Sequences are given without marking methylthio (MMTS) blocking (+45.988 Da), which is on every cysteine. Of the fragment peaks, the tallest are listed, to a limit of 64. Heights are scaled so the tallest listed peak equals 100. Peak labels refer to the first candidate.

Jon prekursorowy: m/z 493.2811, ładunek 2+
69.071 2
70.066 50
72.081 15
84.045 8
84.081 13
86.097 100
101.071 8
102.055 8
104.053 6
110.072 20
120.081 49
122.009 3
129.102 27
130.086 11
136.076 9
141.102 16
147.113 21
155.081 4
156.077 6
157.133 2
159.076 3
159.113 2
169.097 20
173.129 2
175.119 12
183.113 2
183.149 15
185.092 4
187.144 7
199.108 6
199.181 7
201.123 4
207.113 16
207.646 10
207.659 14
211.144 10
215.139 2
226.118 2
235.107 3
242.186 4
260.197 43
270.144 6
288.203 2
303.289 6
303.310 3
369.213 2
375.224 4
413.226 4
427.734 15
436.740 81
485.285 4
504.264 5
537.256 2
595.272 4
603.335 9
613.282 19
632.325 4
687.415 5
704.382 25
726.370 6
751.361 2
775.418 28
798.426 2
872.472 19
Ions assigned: [(147.113, "y1 +K"), (260.197, "y2 +L"), (375.224, "y3 +D"), (504.264, "y4 +E"), (603.335, "y5 +V"), (704.382, "y6 +T"), (775.418, "y7 +A"), (872.472, "y8 +P"), (436.740, "y8 2+"), (211.144, "b2 +IP"), (726.370, "b7"), (129.102, "y1-H2O"), (130.086, "y1-NH3"), (242.186, "y2-H2O"), (427.734, "y8-H2O 2+"), (183.149, "a2"), (141.102, "int(PA-CO)"), (169.097, "int(PA)"), (173.129, "int(TV-CO)"), (183.113, "int(TV-H2O)"), (201.123, "int(TV)"), (270.144, "int(PAT)"), (369.213, "int(PATV)"), (613.282, "int(PATVED)"), (70.066, "imm(P)"), (72.081, "imm(V)"), (84.045, "imm(E-H2O)"), (84.081, "imm(K-NH3)"), (86.097, "imm(L/I)"), (102.055, "imm(E)")]
Ranked matches:
  IPATVEDLK [99%]
Molecular formula: C44H76N10O15
Theoretical neutral mass: 984.5492 Da
Precursor error: -1.5 ppm
Matched intensity: 71%
Bond coverage: 8 of 8
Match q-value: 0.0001
From protein: Zinc finger MYM-type protein 2 (Zmym2, Q9CU65)
Residues: 929-937
Precursor neutral mass: 984.548 Da

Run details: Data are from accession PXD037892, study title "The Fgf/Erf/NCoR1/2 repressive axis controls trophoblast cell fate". Taxon: Mus musculus. Proteins were proteolysed with trypsin. How were the ions fragmented? By HCD.